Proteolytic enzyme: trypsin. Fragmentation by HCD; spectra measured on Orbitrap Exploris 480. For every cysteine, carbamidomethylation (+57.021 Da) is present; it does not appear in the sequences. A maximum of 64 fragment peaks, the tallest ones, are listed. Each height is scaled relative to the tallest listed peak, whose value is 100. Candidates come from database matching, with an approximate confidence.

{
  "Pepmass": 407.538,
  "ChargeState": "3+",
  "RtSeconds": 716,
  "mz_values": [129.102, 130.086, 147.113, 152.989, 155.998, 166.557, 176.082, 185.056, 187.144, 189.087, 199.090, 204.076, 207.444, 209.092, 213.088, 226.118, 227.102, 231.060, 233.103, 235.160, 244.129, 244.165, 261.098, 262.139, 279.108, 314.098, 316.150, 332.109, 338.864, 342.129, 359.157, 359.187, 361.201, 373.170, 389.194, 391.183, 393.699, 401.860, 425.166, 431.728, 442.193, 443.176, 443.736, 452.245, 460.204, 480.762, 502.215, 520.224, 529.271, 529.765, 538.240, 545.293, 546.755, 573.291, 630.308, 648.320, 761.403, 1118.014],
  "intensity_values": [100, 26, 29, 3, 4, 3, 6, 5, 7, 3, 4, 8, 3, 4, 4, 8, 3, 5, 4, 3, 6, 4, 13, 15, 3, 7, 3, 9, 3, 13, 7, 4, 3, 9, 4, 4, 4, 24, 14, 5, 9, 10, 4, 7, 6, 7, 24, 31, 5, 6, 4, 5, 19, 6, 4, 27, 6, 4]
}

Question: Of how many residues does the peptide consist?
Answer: Peptide length = 10 residues.

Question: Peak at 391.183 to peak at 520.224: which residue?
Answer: The distance between the peaks is 129.041, which fits the residue mass of glutamate (E), 129.043.

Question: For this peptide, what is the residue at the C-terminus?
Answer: K = lysine.

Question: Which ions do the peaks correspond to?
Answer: y1-H2O (129.102), y1-NH3 (130.086), y1 (147.113), b2-H2O (226.118), b2-NH3 (227.102), internal DD (231.060), b2 (244.129), y2 (262.139), internal DDT-H2O (314.098), y5-NH3^2 (316.150), internal DDT (332.109), b3-NH3 (342.129), b3 (359.157), y3-H2O (373.170), y3 (391.183), precursor-NH3^3 (401.860), y7^2 (431.728), b4-H2O (442.193), b4-NH3 (443.176), b4 (460.204), y4-H2O (502.215), y4 (520.224), y9-NH3^2 (538.240), a5 (545.293), y9^2 (546.755), b5 (573.291), y5-H2O (630.308), y5 (648.320), y6 (761.403)

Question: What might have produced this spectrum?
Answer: KDDTIKEEDK [firm]

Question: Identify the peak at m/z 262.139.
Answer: The peak at m/z 262.139 is assigned to y2, which represents the last 2 residues (DK), charge 1+.

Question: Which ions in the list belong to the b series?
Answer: b2, b3, b4 and b5.

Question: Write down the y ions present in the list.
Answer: y1, y2, y3, y4, y5, y6, y7 and y9.